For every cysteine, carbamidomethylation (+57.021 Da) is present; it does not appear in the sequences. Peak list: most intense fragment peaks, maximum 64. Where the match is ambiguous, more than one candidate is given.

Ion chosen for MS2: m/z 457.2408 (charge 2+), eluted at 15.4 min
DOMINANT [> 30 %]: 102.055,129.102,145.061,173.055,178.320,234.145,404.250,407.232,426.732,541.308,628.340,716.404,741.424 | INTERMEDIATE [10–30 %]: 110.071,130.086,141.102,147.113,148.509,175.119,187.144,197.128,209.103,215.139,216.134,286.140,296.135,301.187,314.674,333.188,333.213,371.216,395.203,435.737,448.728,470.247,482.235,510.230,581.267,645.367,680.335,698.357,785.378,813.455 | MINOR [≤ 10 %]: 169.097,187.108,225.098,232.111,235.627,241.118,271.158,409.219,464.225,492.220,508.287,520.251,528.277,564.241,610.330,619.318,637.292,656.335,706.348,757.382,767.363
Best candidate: [+43.0058]-EISHAVSK
ID confidence: 90%
Mods: carbamylation on the N-terminus; Chemical formula: C38H64N12O14; Precursor error: +0.6 ppm; Explained intensity: 62%; Bond coverage: 7 of 7; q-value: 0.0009; Residues whose order the peaks leave open: none
Fragment assignments:
147.113 y1 +K
234.145 y2 +S
333.213 y3 +V
404.250 y4 +A
541.308 y5 +H
271.158 y5++
628.340 y6 +S
314.674 y6++
741.424 y7 +I
371.216 y7++
173.055 b1 +[+43.0058]-E
286.140 b2 +I
510.230 b4 +SH
581.267 b5 +A
680.335 b6 +V
767.363 b7 +S
129.102 y1-H2O
130.086 y1-NH3
216.134 y2-H2O
610.330 y6-H2O
492.220 b4-H2O
145.061 a1
482.235 a4
448.728 precursor-NH3++
169.097 int VS-H2O
187.108 int VS
209.103 int HA
225.098 int SH
296.135 int SHA
395.203 int SHAV
409.219 int ISHA
102.055 immonium E
110.071 immonium H

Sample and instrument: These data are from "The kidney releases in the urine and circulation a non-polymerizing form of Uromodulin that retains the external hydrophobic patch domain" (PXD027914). Sample conditions: organism: Homo sapiens; method: Orbitrap Fusion Lumos, trypsin digest, EThcD. Proteins were subjected to digestion with trypsin. Peptide fragmentation: HCD.